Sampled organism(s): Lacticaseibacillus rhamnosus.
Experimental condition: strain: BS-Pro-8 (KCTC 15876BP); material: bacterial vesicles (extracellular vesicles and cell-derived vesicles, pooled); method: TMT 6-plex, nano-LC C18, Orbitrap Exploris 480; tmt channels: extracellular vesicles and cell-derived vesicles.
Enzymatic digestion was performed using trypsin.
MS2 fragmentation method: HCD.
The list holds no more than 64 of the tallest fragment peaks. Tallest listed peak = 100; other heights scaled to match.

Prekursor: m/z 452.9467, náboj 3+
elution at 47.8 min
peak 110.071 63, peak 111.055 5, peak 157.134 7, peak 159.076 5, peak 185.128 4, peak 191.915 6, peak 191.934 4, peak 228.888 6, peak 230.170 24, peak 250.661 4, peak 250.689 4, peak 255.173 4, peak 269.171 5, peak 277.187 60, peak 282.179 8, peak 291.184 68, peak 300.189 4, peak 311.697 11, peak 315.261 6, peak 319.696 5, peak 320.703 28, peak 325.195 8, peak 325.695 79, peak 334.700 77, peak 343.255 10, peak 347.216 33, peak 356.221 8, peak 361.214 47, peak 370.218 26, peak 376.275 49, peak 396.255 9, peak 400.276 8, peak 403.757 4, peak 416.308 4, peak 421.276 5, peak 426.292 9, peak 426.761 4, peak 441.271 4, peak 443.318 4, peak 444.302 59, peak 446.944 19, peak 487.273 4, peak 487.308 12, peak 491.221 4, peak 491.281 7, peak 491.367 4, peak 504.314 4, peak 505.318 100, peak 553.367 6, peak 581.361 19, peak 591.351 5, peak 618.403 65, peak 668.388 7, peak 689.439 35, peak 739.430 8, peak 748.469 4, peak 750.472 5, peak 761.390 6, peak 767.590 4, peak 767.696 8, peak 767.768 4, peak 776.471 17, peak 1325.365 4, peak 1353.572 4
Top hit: [+229.1629]-LTHSAIEK[+229.1629] (confidence 99%)
Mods: a TMT 6/10/11-plex tag on the N-terminus and a TMT 6/10/11-plex tag on K8 | Calculated monoisotopic mass: 1355.8178 Da | Mass error: +0.3 ppm | Share of listed intensity explained: 75% | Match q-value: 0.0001 | Organism: Lacticaseibacillus rhamnosus | Observed mass: 1355.818 Da
Ion assignments: imm H (110.071); int(AI-CO) (157.134); int(SA) (159.076); int(AI) (185.128); cleaved tag (230.170); b(3)-H2O++ (282.179); b(3)++ (291.184); a(1) (315.261); b(4)-H2O++ (325.695); b(4)++ (334.700); b(1) (343.255); b(5)-H2O++ (361.214); b(5)++ (370.218); y(1) (376.275); a(2) (416.308); b(2)-H2O (426.292); b(6)++ (426.761); b(2) (444.302); prec-H2O+++ (446.944); y(2)-H2O (487.308); b(7)++ (491.281); y(2) (505.318); a(3) (553.367); b(3) (581.361); y(3) (618.403); b(4) (668.388); y(4) (689.439); b(5) (739.430); y(5) (776.471)